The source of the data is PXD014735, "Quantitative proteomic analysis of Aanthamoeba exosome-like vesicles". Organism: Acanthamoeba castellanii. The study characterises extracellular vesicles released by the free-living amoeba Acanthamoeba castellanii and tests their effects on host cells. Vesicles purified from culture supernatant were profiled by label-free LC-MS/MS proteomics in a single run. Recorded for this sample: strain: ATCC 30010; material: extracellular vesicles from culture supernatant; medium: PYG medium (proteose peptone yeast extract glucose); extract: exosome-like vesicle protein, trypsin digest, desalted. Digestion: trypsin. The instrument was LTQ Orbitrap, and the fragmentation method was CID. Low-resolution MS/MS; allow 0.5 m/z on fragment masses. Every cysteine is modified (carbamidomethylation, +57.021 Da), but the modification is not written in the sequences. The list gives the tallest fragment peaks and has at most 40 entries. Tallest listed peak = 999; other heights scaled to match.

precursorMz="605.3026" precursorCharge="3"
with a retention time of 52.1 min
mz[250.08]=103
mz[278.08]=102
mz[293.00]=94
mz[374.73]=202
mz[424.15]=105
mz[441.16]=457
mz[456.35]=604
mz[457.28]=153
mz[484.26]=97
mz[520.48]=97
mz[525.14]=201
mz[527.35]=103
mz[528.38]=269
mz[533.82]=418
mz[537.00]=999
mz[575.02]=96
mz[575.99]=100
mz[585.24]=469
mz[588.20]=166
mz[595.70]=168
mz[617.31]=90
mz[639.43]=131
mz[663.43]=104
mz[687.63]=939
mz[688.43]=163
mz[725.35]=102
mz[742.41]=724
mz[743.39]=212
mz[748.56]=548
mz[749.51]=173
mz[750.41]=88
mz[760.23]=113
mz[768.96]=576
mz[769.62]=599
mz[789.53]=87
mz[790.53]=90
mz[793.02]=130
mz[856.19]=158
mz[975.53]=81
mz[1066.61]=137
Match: NYYPGFPQVYEPLRA (very strong, 99%)
Formula: C87H120N20O23 | Precursor error: +1.3 ppm | Bonds covered: 8 of 14 | From protein: Inosineuridine preferring nucleoside hydrolase family protein (ACA1_101060, L8GG65) | Protein's organism: Acanthamoeba castellanii | Precursor neutral mass: 1812.886 Da
Peak identities: 250.08 (a2); 278.08 (b2); 374.73 (y6^2); 424.15 (b3-NH3 or y7^2); 441.16 (b3); 456.35 (y4); 457.28 (y4 iso1); 484.26 (b8^2); 533.82 (b9^2); 537.00 (y9^2); 585.24 (y5); 687.63 (y12^2); 725.35 (b6-NH3); 742.41 (b6); 743.39 (b6 iso1); 748.56 (y6); 749.51 (y6 iso1); 768.96 (y13^2); 975.53 (y8); 1066.61 (b9)